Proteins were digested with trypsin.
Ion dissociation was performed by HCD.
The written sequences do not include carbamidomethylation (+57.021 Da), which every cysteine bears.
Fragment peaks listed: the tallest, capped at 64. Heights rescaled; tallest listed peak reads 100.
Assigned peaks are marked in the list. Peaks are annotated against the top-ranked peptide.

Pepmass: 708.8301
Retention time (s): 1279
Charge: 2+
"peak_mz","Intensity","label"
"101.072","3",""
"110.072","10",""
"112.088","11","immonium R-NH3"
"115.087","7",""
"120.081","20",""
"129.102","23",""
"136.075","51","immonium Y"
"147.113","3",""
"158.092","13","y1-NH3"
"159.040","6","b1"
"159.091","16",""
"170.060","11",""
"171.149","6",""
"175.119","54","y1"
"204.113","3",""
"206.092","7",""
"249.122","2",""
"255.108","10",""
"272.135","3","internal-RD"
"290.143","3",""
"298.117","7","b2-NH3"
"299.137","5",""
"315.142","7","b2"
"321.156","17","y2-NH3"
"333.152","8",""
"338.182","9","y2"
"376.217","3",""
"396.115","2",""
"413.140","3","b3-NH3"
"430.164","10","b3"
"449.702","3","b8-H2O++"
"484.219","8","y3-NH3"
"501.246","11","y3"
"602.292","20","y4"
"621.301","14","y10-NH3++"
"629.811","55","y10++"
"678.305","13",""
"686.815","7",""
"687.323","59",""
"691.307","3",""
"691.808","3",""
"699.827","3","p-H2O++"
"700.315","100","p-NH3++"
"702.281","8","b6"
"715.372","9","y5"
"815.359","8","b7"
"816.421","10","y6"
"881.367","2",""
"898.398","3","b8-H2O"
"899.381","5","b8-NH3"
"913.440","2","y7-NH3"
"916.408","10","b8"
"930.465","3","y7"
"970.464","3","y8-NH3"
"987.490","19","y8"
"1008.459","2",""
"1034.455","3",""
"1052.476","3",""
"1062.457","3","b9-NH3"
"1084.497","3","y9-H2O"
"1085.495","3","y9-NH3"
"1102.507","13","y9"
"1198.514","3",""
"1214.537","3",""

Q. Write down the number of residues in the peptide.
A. Number of residues: 11.

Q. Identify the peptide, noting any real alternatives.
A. [Carbamyl]-DRDGNTLTYYR [almost certain]

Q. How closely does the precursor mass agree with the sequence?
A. The mass error is +1.9 ppm, as the calculated m/z is 708.8288.

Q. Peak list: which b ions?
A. b1, b2, b3, b6, b7 and b8.